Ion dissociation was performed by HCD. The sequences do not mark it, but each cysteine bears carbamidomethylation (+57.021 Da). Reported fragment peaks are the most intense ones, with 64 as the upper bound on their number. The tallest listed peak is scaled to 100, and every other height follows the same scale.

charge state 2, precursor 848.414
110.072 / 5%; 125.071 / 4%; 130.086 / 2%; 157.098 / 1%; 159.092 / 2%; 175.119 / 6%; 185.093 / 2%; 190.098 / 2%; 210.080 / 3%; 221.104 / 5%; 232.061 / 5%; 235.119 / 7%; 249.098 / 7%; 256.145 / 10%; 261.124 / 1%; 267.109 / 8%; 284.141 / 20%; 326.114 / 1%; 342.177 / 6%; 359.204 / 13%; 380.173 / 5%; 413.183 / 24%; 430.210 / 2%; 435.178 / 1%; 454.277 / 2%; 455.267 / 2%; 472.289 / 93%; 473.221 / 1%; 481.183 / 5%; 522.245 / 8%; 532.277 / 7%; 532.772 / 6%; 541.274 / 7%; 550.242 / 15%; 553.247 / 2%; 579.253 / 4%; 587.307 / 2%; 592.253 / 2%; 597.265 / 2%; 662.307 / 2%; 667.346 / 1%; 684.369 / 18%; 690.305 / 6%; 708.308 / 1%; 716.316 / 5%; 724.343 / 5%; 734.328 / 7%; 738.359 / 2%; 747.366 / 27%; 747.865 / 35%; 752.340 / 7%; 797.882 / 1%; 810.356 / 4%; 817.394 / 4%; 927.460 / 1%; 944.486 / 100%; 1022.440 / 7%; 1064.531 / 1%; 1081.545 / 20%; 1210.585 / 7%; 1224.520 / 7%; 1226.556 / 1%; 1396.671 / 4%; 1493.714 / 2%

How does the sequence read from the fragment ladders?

Precursor at m/z 848.414 and 2+, hence neutral mass 1694.813 Da.

y fragments, read from the C-terminus, starting with one water and one proton (19.018):
y1 175.119: +156.101 = R
y3 359.204: +184.085 = a gap consistent with P + S
y4 472.289: +113.085 = L/I
y5 587.307: +115.018 = D
y6 684.369: +97.062 = P
y8 944.486: +260.117 = a gap consistent with L/I + M(+15.99), or P + Y
y9 1081.545: +137.059 = H
y10 1210.585: +129.040 = E
y11 1396.671: +186.086 = W
y12 1493.714: +97.043 = P
From: last y ion; to: whole peptide (MH+); difference: 202.11 = tentatively T + T

b ladder, starting at 1.007 for a proton, read from the N-terminus:
b ion 752.340: +751.333 = a gap that this step does not resolve
b ion 1224.520: +472.180 = a gap that this step does not resolve

Putting the steps together: <202.11>PWEH<260.117>PDL<184.085>R. This is not a full sequence. Leu and Ile weigh the same, so both are written L.

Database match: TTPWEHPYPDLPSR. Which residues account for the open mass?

TT weighs 202.095, for the gap of 202.11.
PY weighs 260.116, for the gap of 260.117.
PS weighs 184.085, for the gap of 184.085.
The peptide's calculated mass is 1694.805 Da.

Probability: 99%
Annotated peaks: 944.486 y8; 472.289 y4; 747.865 y12^2+ isotope; 747.366 y12^2+; 413.183 PWE internal; 1081.545 y9; 284.141 PW internal; 684.369 y6; 550.242 PWEH internal; 359.204 y3; 256.145 PW-28 internal; 267.109 EH internal; 249.098 EH-18 internal; 1210.585 y10; 752.340 b6; 1224.520 b10; 532.277 y9-18^2+; 541.274 y9^2+; 734.328 b6-18; 235.119 HP internal; 175.119 y1; 342.177 y3-17; 532.772 y9-17^2+; 110.072 imm H; 724.343 a6; 1396.671 y11; 810.356 PWEHPY internal; 454.277 y4-18; 455.267 y4-17; 159.092 imm W; 597.265 b5-18; 738.359 y12-18^2+; 587.307 y5; 1493.714 y12; 185.093 b2-18; 1064.531 y9-17; 261.124 PY internal; 927.460 y8-17; 667.346 y6-17; 797.882 y13^2+